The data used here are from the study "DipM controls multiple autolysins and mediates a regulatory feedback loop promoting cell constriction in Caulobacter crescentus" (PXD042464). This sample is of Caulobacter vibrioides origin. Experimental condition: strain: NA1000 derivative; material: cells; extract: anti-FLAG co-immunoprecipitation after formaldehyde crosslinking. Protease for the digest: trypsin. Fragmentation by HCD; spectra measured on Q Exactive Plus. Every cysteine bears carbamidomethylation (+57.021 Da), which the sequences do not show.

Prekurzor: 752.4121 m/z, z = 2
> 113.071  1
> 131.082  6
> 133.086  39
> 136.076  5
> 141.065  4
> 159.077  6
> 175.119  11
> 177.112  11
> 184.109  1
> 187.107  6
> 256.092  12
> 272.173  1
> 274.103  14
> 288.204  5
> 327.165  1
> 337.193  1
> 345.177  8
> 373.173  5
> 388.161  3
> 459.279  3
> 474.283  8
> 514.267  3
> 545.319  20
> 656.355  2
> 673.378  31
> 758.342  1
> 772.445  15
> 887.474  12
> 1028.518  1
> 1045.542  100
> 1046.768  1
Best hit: MTSRGAALVTGAGRR [uncertain]
Identified fragments: 175.12 y1, 459.28 y4, 887.47 b9, 1045.54 b11, 1028.52 b11-17, 514.27 b11-18^2+, 656.36 b14-18^2+